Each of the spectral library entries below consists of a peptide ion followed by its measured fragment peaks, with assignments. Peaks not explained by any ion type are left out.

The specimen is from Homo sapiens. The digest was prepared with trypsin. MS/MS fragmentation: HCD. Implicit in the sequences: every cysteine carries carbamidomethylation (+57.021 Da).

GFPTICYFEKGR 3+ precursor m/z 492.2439
[102.055]=35 (imm E),[120.081]=999 (imm F),[133.043]=97 (imm C(cam)),[136.075]=147 (imm Y),
[171.113]=209 (int. PT-CO),[175.118]=114 (y1),[177.102]=580 (a2),[181.097]=127 (int. PT-H2O),
[186.123]=126 (int. KG),[187.144]=326 (int. TI-CO),[197.128]=42 (int. TI-H2O),[199.107]=131 (int. PT),
[205.097]=52 (b2),[215.138]=61 (int. TI),[232.140]=80 (y2),[274.122]=48 (int. IC),
[296.105]=76 (int. CY-CO),[324.100]=53 (int. CY),[360.234]=181 (y3),[424.209]=30 (y10^3+),
[480.223]=176 (y7^2+),[489.277]=142 (y4),[536.764]=70 (y8^2+),[587.286]=51 (y9^2+),
[636.345]=226 (y5),[799.407]=301 (y6),[942.417]=45 (y7-NH3),[959.438]=423 (y7),
[1072.521]=95 (y8),[1173.567]=56 (y9)
Chance of being right: 0.99

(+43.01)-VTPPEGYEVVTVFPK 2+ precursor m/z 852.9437
[115.087]=57 (a1),[120.081]=43 (imm F),[129.102]=22 (y1-H2O),[136.076]=17 (imm Y),
[143.082]=94 (b1),[147.113]=18 (y1),[171.113]=74 (int. TP-CO),[181.097]=12 (int. TP-H2O),
[195.113]=12 (int. PP),[199.108]=52 (int. TP),[201.123]=11 (int. VT),[226.119]=44 (b2-H2O),
[226.155]=18 (y2-H2O),[227.103]=15 (int. PE),[227.139]=26 (y2-NH3),[244.129]=37 (b2),
[244.166]=188 (y2),[284.124]=20 (int. PEG),[323.171]=15 (b3-H2O),[324.155]=25 (int. PPE),
[381.177]=12 (int. PPEG),[391.234]=86 (y3),[425.204]=12 (int. TPPE),[591.349]=22 (y5),
[682.858]=86 (y12^2+),[690.423]=18 (y6),[731.385]=999 (y13^2+),[772.903]=15 (y14-H2O^2+),
[773.405]=16 (y14-H2O^2+ 13C),[781.910]=82 (y14^2+),[789.488]=14 (y7),[918.531]=20 (y8),
[1138.616]=32 (y10),[1267.652]=14 (y11),[1364.710]=106 (y12),[1461.763]=67 (y13)
Chance of being right: 0.99